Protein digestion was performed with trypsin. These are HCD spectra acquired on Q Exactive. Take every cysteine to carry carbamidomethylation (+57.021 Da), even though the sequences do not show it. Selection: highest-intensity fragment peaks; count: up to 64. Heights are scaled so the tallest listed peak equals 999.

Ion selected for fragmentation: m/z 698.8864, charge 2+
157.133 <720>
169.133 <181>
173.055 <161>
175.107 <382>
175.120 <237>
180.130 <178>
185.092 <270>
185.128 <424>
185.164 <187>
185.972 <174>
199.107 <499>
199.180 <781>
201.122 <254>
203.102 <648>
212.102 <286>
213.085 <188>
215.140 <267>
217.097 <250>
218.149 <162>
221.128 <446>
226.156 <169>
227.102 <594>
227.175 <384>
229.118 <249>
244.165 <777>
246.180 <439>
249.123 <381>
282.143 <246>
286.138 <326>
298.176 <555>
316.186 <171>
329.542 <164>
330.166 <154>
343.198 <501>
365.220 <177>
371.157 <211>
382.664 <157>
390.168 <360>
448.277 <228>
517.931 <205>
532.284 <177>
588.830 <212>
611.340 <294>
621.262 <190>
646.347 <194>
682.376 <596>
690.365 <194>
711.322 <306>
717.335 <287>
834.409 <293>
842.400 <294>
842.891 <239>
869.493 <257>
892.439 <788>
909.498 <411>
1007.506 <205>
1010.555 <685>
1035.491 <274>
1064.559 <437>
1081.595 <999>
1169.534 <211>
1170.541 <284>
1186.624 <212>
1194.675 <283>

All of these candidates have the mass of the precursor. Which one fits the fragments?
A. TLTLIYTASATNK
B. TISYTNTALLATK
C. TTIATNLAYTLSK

Candidate C, TTIATNLAYTLSK. b and y ions matched to peaks: 3 for A, 1 for B and 9 for C.

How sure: 0.99
Labelled peaks: {"175.107": "a2", "185.092": "b2-H2O", "203.102": "b2", "298.176": "b3-H2O", "316.186": "b3", "448.277": "y4", "532.284": "y10-H2O^2", "588.830": "y11-H2O^2", "611.340": "y5", "682.376": "y6", "690.365": "parent-NH3^2", "909.498": "y8", "1010.555": "y9", "1064.559": "y10-NH3", "1081.595": "y10", "1194.675": "y11"}